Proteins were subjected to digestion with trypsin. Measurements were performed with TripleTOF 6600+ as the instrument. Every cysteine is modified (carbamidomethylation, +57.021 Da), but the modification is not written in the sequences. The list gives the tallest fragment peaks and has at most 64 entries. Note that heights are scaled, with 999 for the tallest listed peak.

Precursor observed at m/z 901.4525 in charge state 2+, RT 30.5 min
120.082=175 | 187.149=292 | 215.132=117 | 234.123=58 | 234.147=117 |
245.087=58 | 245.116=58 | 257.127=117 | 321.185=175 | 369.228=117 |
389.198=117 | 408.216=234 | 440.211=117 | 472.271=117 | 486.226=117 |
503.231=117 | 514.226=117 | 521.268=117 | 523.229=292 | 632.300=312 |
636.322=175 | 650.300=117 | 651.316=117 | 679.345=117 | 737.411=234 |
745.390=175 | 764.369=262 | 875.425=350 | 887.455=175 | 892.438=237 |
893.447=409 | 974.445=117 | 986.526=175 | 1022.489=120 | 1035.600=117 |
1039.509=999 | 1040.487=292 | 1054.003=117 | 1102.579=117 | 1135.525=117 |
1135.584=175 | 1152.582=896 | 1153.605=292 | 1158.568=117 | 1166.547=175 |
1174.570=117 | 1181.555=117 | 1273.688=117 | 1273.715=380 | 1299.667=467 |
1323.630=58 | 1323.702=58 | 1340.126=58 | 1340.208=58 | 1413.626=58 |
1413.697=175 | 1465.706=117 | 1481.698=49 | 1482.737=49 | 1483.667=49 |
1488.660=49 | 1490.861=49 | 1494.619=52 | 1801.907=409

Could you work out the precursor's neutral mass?
Multiplying (m/z − 1.00728) by 2 gives a neutral mass of 1800.890 Da.

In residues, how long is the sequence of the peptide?
16 residues long.

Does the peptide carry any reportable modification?
No modifications to list.

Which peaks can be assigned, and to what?
234.147	y2 +SK
408.216	y4 +SS
523.229	y5 +D
636.322	y6 +L
764.369	y7 +Q
892.438	y8 +Q
1039.509	y9 +F
1152.582	y10 +L
1299.667	y11 +F
1413.697	y12 +N
389.198	b4
1481.698	b13
875.425	y8-NH3
1022.489	y9-NH3
1135.584	y10-NH3
1482.737	y13-H2O
486.226	b5-NH3
632.300	b6-H2O
745.390	b7-H2O
893.447	b8-NH3
120.082	Imm-F

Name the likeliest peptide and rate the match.
TLSSNFLFQQLDSSSK
P(correct): 99%

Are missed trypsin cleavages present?
Missed cleavages: none.

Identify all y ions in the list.
y2, y4, y5, y6, y7, y8, y9, y10, y11 and y12.

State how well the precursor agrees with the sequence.
A theoretical m/z of 901.4520 puts the error at +0.6 ppm.